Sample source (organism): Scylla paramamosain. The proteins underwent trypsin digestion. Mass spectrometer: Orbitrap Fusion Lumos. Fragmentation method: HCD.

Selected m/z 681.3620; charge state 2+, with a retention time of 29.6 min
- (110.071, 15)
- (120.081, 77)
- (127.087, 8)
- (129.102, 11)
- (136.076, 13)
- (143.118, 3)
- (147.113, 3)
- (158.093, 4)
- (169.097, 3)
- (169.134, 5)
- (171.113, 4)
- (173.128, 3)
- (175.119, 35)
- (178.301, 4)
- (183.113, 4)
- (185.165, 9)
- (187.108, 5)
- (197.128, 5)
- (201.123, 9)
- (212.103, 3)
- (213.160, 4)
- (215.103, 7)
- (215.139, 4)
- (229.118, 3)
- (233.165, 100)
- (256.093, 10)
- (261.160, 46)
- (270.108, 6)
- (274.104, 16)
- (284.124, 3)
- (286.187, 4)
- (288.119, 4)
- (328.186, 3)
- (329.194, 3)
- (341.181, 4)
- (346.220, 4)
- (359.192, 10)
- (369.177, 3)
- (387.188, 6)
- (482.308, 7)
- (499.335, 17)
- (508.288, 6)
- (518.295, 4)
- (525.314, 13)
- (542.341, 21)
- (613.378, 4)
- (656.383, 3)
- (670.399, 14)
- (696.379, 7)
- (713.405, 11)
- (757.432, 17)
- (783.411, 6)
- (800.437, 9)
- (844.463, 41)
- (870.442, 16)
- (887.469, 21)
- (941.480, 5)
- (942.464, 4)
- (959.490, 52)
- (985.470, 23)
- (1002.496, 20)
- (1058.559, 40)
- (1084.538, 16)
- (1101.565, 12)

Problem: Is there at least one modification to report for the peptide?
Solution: Yes, the peptide carries carbamylation on K11.

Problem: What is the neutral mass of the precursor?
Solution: The value is 1360.709 Da, the product of (m/z − 1.00728) and 2.

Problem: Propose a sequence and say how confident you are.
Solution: {"FLVDSSGNPVK[Carbamyl]R": 0.85}

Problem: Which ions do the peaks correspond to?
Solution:
- imm. F, 120.081
- y1-NH3, 158.093
- internal PV-CO, 169.134
- y1, 175.119
- internal LV-CO, 185.165
- internal VD-CO, 187.108
- internal PV, 197.128
- internal NP, 212.103
- internal LV, 213.160
- internal VD, 215.103
- a2, 233.165
- b2, 261.160
- internal LVD, 328.186
- y2-NH3, 329.194
- y2, 346.220
- y4-NH3, 525.314
- y4, 542.341
- y5, 656.383
- y6-NH3, 696.379
- y6, 713.405
- y7-NH3, 783.411
- y7, 800.437
- y8-NH3, 870.442
- y8, 887.469
- y9-NH3, 985.470
- y9, 1002.496
- y10-NH3, 1084.538
- y10, 1101.565